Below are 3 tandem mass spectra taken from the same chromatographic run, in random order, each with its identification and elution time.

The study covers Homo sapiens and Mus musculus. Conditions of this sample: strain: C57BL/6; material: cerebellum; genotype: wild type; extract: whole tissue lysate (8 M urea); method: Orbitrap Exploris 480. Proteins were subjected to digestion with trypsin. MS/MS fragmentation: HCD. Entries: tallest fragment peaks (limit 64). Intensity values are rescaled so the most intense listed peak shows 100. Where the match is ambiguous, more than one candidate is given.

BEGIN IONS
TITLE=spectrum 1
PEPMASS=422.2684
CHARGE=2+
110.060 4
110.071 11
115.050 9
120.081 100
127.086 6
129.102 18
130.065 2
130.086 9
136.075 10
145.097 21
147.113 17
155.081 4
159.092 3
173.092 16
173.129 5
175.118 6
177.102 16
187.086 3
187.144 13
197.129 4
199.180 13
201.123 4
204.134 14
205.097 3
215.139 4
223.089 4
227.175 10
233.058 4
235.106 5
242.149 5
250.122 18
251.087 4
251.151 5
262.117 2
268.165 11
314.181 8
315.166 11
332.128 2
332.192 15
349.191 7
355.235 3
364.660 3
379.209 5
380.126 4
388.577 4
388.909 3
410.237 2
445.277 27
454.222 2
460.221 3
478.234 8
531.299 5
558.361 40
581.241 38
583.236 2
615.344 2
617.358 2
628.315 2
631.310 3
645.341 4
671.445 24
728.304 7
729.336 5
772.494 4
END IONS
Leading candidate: ATILLQGK (confidence 99%)
Marked peaks:
  558.36 y5
  445.28 y4
  671.45 y6
  145.10 a2
  129.10 y1-H2O
  147.11 y1
  173.09 b2
  332.19 y3
  204.13 y2
  315.17 y3-NH3
  268.17 b3-H2O
  130.09 y1-NH3
  314.18 y3-H2O
  155.08 b2-H2O
  772.49 y7
  355.24 internal LLQ
tR = 28.6 min

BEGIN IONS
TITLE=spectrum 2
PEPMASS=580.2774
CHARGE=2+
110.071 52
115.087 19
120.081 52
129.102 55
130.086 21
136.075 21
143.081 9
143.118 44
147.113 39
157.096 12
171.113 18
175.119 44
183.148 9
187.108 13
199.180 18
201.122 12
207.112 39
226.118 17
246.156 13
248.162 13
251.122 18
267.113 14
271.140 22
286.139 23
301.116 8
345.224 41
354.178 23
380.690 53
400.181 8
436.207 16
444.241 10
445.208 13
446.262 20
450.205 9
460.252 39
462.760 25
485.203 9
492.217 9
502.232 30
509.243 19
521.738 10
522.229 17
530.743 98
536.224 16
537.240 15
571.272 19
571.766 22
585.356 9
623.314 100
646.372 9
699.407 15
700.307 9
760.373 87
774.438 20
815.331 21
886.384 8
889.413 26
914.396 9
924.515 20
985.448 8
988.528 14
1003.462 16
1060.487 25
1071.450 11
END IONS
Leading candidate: VGNEHYDVAR (confidence 99%)
Marked peaks:
  623.31 y5
  530.74 y9++
  760.37 y6
  129.10 a2
  380.69 y6++
  110.07 imm. H
  175.12 y1
  143.12 internal VA-CO
  345.22 y3
  460.25 y4
  502.23 y8++
  889.41 y7
  1060.49 y9
  286.14 internal DVA
  271.14 b3
  571.77 parent-NH3++
  815.33 b7
  136.08 imm. Y
  509.24 a5
  571.27 parent-H2O++
  171.11 internal VA
  522.23 y9-NH3++
  436.21 y7-H2O++
  1003.46 y8
  537.24 b5
  246.16 y2
  445.21 y7++
  157.10 b2
  521.74 y9-H2O++
  700.31 b6
  914.40 b8
  400.18 b4
  301.12 internal GNE
  985.45 b9
tR = 41.1 min

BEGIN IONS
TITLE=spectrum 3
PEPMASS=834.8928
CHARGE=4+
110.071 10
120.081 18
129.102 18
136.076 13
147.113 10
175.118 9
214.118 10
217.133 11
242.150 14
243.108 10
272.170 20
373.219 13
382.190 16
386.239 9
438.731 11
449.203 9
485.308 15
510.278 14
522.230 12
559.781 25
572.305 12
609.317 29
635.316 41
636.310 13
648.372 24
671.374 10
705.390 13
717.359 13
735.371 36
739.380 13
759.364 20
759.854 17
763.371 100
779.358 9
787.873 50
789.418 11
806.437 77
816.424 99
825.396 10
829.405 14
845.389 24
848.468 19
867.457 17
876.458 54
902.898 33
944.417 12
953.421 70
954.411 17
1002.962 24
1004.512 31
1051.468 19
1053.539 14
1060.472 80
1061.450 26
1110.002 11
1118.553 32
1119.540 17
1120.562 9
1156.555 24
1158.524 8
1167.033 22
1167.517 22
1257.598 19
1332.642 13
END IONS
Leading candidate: RDYSLQIQNVDVTDDGPYTCSVQTQHTPR (confidence 99%)
Marked peaks:
  763.37 b6
  1060.47 y19++
  953.42 y17++
  876.46 b7
  787.87 y14++
  635.32 b5
  902.90 y16++
  1118.55 b9
  1004.51 b8
  609.32 b10++
  559.78 b9++
  845.39 y15++
  1156.56 y10
  1002.96 y18++
  1167.03 y21++
  759.36 y13++
  272.17 y2
  1257.60 y11
  1051.47 y19-H2O++
  382.19 b6++
  510.28 y4
  242.15 internal LQ
  1053.54 y9
  739.38 y6
  373.22 y3
  1332.64 b11
  136.08 imm. Y
  944.42 y17-H2O++
  522.23 b4
  1110.00 y20++
  438.73 b7++
  243.11 internal QN
  110.07 imm. H
  214.12 internal NV
  175.12 y1
  779.36 y14-NH3++
  1158.52 y21-NH3++
tR = 49.6 min